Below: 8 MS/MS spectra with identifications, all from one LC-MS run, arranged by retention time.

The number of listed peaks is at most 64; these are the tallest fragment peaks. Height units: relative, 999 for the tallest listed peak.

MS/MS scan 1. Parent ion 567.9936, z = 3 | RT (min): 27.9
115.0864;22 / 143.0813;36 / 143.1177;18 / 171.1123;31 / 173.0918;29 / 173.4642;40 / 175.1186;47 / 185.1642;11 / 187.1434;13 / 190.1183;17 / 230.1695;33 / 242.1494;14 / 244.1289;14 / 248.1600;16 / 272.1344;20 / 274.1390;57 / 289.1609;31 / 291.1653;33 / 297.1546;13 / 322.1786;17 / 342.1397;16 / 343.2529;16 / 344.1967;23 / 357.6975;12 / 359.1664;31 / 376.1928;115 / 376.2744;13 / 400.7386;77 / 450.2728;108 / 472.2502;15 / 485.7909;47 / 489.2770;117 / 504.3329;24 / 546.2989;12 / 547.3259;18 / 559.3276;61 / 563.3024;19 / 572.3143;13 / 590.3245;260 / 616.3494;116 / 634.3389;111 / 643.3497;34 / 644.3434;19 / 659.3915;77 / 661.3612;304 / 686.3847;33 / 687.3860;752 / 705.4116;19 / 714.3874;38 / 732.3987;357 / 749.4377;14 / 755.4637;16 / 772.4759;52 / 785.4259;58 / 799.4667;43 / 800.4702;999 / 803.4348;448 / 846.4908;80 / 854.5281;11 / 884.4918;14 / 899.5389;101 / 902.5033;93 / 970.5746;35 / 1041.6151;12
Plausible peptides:
1) [TMT6plex]-ITDGALVAAATLSNR (prob. 99%)
Fragment ions:
mz,ion
800.47,b6
687.39,b5
803.43,y8
732.40,y7
661.36,y6
590.32,y5
489.28,y4
616.35,b4
376.19,y3
899.54,b7
902.50,y9
659.39,a5
559.33,b3
785.43,y8-H2O
772.48,a6
175.12,y1
714.39,y7-H2O
143.08,internal-AA
970.57,b8
643.35,y6-H2O
230.17,cleaved tag
289.16,y2
359.17,y3-NH3
171.11,internal-VA
173.09,internal-AT
115.09,internal-AA-CO
272.13,y2-NH3
143.12,internal-VA-CO
322.18,y6-H2O++
343.25,b1
472.25,y4-NH3
884.49,y9-H2O
242.15,internal-GAL
244.13,internal-AAT
572.31,y5-H2O
1041.62,b9
357.70,y7-H2O++

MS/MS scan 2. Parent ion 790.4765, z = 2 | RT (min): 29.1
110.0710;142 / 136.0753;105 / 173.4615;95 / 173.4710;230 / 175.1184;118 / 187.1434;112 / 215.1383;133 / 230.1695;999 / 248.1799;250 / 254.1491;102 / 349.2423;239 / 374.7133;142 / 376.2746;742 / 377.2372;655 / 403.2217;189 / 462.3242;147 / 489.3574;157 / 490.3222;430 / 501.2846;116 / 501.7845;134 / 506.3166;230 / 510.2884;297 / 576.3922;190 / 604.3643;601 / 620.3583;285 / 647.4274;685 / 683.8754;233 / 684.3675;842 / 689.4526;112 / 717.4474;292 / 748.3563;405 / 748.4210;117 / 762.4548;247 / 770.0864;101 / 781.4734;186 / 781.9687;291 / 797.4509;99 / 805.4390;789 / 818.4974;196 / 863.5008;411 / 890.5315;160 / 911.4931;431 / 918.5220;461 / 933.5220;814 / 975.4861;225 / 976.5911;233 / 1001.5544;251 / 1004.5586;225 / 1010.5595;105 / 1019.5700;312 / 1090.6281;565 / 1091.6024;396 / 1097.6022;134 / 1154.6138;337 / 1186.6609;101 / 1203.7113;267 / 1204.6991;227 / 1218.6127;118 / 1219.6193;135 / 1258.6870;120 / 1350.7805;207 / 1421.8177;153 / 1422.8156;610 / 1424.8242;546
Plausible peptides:
1) [TMT6plex]-FINLTDASIK[TMT6plex] (prob. 99%)
Fragment ions:
mz,ion
230.17,cleaved tag
933.52,b6
376.27,y1
647.43,y4
377.24,b1
604.36,b3
1090.63,y8
490.32,b2
863.50,y6
717.45,b4
781.97,precursor-NH3++
1203.71,y9
762.45,y5
349.24,a1
976.59,y7
1004.56,b7
818.50,b5
576.39,y3
781.47,precursor-H2O++
489.36,y2
462.32,a2
215.14,internal-LT
187.14,internal-LT-CO
689.45,a4
1186.66,b9-H2O

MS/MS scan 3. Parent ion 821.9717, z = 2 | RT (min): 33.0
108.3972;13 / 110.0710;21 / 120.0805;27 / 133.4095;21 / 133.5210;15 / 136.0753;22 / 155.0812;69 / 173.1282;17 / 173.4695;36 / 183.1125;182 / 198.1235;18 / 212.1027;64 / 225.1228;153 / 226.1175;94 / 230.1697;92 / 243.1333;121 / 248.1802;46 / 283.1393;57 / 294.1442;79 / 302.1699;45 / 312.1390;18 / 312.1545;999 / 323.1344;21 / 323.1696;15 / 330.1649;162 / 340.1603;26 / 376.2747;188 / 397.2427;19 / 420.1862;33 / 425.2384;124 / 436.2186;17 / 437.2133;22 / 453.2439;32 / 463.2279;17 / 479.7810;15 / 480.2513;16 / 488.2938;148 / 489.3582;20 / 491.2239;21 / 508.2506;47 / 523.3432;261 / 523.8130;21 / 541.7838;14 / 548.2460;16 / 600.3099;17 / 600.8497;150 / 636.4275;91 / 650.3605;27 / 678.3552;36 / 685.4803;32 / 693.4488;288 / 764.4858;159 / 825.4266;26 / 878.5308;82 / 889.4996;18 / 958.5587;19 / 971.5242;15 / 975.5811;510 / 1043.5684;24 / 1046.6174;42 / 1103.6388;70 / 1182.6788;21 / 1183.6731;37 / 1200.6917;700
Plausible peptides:
1) [Acetyl]-SLSIPGAPNAGLFK[TMT6plex] (prob. 99%)
Fragment ions:
mz,ion
312.15,b3-H2O
1200.69,y10
975.58,y7
693.45,y4
523.34,y2
376.27,y1
330.16,b3
764.49,y5
225.12,b2-H2O
600.85,y10++
488.29,y7++
425.24,b4-H2O
243.13,b2
226.12,internal-PGA
230.17,cleaved tag
636.43,y3
878.53,y6
1103.64,y9
155.08,internal-PG
212.10,internal-PN
283.14,internal-APN
508.25,internal-PGAPNA
302.17,a3
1046.62,y8
1183.67,y10-NH3
453.24,internal-PNAGL
120.08,imm(F)
340.16,internal-GAPN
437.21,internal-PGAPN
523.81,y8++
958.56,y7-NH3
600.31,internal-PNAGLF
323.17,internal-PGAP
479.78,y7-NH3++

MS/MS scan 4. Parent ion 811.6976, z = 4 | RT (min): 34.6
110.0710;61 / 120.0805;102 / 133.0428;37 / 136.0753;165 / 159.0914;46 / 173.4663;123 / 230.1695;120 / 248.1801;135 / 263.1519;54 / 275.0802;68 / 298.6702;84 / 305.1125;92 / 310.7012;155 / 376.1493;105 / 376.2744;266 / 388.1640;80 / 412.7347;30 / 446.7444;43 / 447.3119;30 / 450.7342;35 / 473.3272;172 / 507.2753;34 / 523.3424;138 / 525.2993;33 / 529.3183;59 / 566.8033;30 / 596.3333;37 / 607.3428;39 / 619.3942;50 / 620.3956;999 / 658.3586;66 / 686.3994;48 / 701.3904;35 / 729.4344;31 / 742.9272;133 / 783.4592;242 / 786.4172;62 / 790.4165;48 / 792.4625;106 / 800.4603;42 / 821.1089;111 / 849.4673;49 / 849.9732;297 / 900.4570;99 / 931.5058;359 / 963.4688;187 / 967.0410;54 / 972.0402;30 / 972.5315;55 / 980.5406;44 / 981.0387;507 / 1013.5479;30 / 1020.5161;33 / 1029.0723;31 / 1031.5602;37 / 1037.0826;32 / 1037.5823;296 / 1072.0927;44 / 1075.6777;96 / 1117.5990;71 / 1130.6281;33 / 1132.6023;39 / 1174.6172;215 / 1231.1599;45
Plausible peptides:
1) [TMT6plex]-DLAEQNINK[TMT6plex]VDYVIC[Carbamidomethyl]NLYPFK[TMT6plex] (prob. 99%)
Fragment ions:
mz,ion
620.40,y3
981.04,b13++
931.51,b12++
849.97,b11++
1037.58,b14++
376.27,y1
783.46,y4
1174.62,b16++
136.08,imm(Y)
310.70,y3++
523.34,y2
742.93,b9++
230.17,cleaved tag
792.46,b10++
120.08,imm(F)
900.46,b6
388.16,internal-IC[Carbamidomethyl]N
1117.60,b15++
275.08,internal-C[Carbamidomethyl]N
658.36,b4
786.42,b5
529.32,b3
972.53,b13-NH3++
686.40,internal-NK[TMT6plex]VD
1231.16,b17++
133.04,imm(C(cam))
1029.07,b14-NH3++
972.04,b13-H2O++
1013.55,b7

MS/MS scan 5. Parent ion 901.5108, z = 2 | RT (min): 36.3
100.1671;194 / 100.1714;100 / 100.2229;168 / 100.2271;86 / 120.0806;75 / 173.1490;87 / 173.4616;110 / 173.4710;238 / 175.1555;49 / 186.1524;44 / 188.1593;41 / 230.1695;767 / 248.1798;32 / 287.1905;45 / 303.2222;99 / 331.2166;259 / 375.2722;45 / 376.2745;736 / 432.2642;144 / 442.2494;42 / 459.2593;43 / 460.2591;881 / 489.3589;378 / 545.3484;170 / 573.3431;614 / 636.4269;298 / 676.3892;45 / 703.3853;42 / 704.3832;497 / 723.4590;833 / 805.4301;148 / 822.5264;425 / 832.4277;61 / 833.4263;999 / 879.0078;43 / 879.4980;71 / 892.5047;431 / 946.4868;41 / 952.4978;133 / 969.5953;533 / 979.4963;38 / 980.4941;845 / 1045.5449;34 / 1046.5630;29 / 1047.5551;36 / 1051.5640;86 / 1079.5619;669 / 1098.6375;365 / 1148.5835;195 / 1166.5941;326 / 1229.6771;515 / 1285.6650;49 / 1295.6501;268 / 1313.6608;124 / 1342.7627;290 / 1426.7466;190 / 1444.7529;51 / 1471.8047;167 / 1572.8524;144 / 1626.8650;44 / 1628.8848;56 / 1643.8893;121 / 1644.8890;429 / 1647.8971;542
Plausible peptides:
1) [TMT6plex]-TEIMEFVSFLK[TMT6plex] (prob. 99%)
Fragment ions:
mz,ion
833.43,b5
460.26,b2
980.49,b6
723.46,y4
230.17,cleaved tag
376.27,y1
1079.56,b7
573.34,b3
969.60,y6
1229.68,y8
704.38,b4
892.50,precursor-H2O++
822.53,y5
489.36,y2
1098.64,y7
1166.59,b8
636.43,y3
1342.76,y9
1295.65,b9-H2O
331.22,b1
1148.58,b8-H2O
1426.75,b10
545.35,a3
1471.80,y10
805.43,a5
432.26,a2
952.50,a6
1313.66,b9
303.22,a1
1051.56,a7
120.08,imm(F)
1285.67,a9
676.39,a4
442.25,b2-H2O

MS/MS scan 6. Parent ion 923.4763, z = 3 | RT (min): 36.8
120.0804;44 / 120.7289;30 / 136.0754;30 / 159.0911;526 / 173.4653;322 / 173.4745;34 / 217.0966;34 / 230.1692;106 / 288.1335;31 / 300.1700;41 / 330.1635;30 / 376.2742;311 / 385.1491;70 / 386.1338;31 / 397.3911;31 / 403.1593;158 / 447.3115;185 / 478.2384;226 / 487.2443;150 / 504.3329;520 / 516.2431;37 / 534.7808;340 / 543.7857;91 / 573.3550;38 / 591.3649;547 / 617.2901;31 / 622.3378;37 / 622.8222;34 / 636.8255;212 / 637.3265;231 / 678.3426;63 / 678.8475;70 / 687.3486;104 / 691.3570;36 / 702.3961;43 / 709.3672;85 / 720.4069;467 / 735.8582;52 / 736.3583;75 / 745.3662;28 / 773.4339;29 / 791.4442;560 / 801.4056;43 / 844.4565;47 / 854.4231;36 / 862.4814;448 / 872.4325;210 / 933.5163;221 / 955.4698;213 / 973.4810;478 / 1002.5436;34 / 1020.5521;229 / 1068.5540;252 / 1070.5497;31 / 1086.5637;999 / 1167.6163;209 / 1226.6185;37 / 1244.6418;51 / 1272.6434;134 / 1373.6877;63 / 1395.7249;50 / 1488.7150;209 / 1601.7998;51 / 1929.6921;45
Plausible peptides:
1) [TMT6plex]-AFSSSYTLWTDIFSAAAESGAK[TMT6plex] (prob. 99%)
Fragment ions:
mz,ion
1086.56,b8
791.44,y6
591.36,y4
159.09,imm(W)
504.33,y3
973.48,b7
720.41,y5
862.48,y7
376.27,y1
1068.55,b8-H2O
1020.55,y9
933.52,y8
955.47,b7-H2O
872.43,b6
1488.72,b11
1167.62,y10
447.31,y2
403.16,internal-WTD
1272.64,b9
230.17,cleaved tag
709.37,b5
385.15,internal-WTD-H2O
1373.69,b10
1244.64,a9
1601.80,b12
1395.72,y12
120.08,imm(F)
702.40,y5-H2O
300.17,internal-LW
573.36,y4-H2O
622.34,b4
516.24,internal-LWTD
854.42,b6-H2O
691.36,b5-H2O
1002.54,y9-H2O
288.13,internal-WT
330.16,internal-TDI
136.08,imm(Y)
773.43,y6-H2O

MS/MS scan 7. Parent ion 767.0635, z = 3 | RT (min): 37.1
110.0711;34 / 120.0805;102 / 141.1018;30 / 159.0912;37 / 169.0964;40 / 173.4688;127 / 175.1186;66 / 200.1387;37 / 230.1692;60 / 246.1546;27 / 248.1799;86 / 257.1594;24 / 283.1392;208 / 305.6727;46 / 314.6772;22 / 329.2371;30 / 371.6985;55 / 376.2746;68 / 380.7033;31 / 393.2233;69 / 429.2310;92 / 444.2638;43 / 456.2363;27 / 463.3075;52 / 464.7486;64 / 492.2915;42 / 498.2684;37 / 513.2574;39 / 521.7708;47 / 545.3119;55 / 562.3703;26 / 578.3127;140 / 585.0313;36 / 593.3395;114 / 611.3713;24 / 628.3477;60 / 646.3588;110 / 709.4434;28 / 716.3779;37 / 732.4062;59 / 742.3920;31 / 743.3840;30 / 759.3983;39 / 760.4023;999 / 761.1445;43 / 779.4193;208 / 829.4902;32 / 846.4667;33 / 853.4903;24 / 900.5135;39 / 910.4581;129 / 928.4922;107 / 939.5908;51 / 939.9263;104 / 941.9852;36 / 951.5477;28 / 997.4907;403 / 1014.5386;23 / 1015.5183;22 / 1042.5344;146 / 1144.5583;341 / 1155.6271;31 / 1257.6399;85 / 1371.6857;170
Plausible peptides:
1) [TMT6plex]-VDTTNPANLFSMWTVFAR (prob. 99%)
Fragment ions:
mz,ion
760.40,b5
997.49,y8
1144.56,y9
779.42,y6
283.14,internal-NPA
1371.69,y11
1042.53,b8
910.46,y7
593.34,y5
646.36,b4
928.49,b7
120.08,imm(F)
1257.64,y10
393.22,y3
175.12,y1
628.35,b4-H2O
230.17,cleaved tag
732.41,a5
545.31,b3
444.26,b2
492.29,y4
169.10,internal-PA
159.09,imm(W)
1155.63,b9
742.39,b5-H2O
141.10,internal-PA-CO
329.24,b1
246.15,y2
1014.54,a8

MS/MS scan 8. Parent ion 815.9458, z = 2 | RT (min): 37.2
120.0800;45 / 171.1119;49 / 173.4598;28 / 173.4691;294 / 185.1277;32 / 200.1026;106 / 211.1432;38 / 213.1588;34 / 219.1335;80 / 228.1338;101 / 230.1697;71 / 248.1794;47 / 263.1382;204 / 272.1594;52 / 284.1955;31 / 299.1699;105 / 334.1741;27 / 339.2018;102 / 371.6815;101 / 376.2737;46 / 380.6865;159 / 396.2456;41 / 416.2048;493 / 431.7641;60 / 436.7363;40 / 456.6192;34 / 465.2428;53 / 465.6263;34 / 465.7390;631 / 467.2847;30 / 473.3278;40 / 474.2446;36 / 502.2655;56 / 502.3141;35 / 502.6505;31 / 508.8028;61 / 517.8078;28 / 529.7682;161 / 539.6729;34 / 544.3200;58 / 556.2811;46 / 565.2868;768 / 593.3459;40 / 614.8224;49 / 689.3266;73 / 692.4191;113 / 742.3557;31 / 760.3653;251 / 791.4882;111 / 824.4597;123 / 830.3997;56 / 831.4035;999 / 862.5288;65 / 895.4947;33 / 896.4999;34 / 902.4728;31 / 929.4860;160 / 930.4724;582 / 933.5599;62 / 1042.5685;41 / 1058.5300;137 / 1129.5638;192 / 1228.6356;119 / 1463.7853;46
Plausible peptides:
1) [TMT6plex]-EDAGSAAVQAVLASL (prob. 99%)
Fragment ions:
mz,ion
831.40,b7
930.47,b8
760.37,b6
1129.56,b10
1058.53,b9
1228.64,b11
299.17,internal-AVQ
219.13,y2
689.33,b5
230.17,cleaved tag
272.16,y3-H2O
284.20,internal-AVL
742.36,b6-H2O
902.47,a8

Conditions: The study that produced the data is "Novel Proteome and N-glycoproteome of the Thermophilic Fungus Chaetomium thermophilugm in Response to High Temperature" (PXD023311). The sample analysed here came from Thermochaetoides thermophila. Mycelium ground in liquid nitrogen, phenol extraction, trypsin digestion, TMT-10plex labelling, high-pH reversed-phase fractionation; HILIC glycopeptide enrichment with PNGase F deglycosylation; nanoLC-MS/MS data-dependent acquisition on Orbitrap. Recorded for this sample: strain: CGMCC 3.17990; material: mycelium; medium: CCM medium; time: 3 days growth; temperature: 30, 50 and 55 °C mixed in one TMT set; fraction: 18. The proteins were cleaved with trypsin. Fragmentation was carried out by HCD, with Q Exactive Plus as the instrument.